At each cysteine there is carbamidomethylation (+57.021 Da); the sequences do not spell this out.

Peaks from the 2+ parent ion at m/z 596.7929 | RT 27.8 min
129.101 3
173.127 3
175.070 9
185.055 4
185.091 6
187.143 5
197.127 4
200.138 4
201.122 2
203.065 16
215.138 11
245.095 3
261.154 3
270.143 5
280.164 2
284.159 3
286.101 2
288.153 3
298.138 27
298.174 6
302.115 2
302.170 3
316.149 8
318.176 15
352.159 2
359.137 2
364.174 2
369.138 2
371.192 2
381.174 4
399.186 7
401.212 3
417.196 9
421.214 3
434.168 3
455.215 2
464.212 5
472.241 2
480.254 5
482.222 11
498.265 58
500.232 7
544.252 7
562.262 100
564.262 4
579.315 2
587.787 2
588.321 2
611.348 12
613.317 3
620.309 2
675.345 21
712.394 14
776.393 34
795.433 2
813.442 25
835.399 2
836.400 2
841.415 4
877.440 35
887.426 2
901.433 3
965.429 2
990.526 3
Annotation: 261.154 = y3 +GGK; 318.176 = y4 +G; 562.262 = y6 +PM[+15.9949]; 675.345 = y7 +L; 776.393 = y8 +T; 877.440 = y9 +T; 990.526 = y10 +L; 203.065 = b2 +N[+0.9840]S; 316.149 = b3 +L; 417.196 = b4 +T; 129.101 = y1-H2O; 401.212 = y5-CH4SO; 498.265 = y6-CH4SO; 611.348 = y7-CH4SO; 712.394 = y8-CH4SO; 813.442 = y9-CH4SO; 185.055 = b2-H2O; 298.138 = b3-H2O; 399.186 = b4-H2O; 500.232 = b5-H2O; 613.317 = b6-H2O; 175.070 = a2; 288.153 = a3; 587.787 = precursor-H2O++; 173.127 = int(SL-CO); 187.143 = int(LT-CO); 197.127 = int(LT-H2O); 201.122 = int(SL); 215.138 = int(LT); 245.095 = int(PM[+15.9949]); 284.159 = int(SLT-H2O); 302.115 = int(PM[+15.9949]G); 302.170 = int(SLT); 359.137 = int(PM[+15.9949]GG)
Putative IDs:
#1 N[+0.9840]SLTTLPM[+15.9949]GGGK, 0.95
Modifications: deamidation on N1 and oxidation on M8 | Monoisotopic mass: 1191.5805 Da | Protein match: Glutamate dehydrogenase (Fjoh_0708, A5FM33) | Protein positions: 115-126 | Measured neutral mass: 1191.571 Da

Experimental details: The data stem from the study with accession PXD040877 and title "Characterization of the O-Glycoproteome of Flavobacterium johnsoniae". Sampled organism(s): Flavobacterium johnsoniae UW101. Recorded for this sample: strain: UW101; material: soluble fraction; extract: SDS-PAGE gel bands, trypsin digest. Protease used: trypsin. The mass spectrometer was Orbitrap Fusion Lumos.